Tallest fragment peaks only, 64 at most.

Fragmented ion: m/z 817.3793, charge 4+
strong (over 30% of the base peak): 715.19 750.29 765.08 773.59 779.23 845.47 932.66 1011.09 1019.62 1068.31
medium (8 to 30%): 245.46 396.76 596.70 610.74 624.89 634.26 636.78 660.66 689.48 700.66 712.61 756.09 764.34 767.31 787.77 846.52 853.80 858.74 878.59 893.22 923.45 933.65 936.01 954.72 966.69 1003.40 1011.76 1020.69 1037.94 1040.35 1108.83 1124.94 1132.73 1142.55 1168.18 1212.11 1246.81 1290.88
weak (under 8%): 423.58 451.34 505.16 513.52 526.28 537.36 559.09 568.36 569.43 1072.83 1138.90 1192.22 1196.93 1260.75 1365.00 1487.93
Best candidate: EQAQIHN(deam)TDGPKNGNTNSLNLSSPNPM(ox)ENK
Est. probability: 0.35
Not ruled out: EQ(deam)AQIHNTDGPKNGNTNSLNLSSPNPM(ox)ENK (0.20); EQAQ(deam)IHNTDGPKNGNTNSLNLSSPNPM(ox)ENK (0.20); EQAQIHNTDGPKN(deam)GNTNSLNLSSPNPM(ox)ENK (0.10)
Protein: Trinucleotide repeat-containing gene 6B protein (TNRC6B, Q9UPQ9)
Position in protein: 363-392
Protein's organism: Homo sapiens
Peak labels, taking the likeliest candidate: 423.58: y7^2+, 537.36: y4, 634.26: y5, 636.78: b18^3+, 689.48: b6-18, 712.61: b20^3+, 750.29: b21^3+, 779.23: b22^3+, 845.47: y7, 846.52: y7 M+1, 878.59: b25^3+, 923.45: b8, 932.66: y8, 933.65: y8 M+1, 954.72: b18^2+, 1011.09: b19^2+, 1019.62: y9, 1020.69: y9 M+1, 1037.94: y19^2+, 1068.31: b20^2+, 1124.94: b21^2+, 1132.73: y10, 1168.18: b22^2+, 1246.81: y11

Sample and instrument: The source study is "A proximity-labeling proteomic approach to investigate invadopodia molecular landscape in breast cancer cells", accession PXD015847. Sample origin: Homo sapiens. Sample conditions: strain: MDA-MB-231; material: cells; extract: avidin pulldown of biotinylated proteins. Proteolysis: trypsin. Acquisition instrument: LTQ Orbitrap Velos. Expect fragment mass errors of up to 0.5 m/z.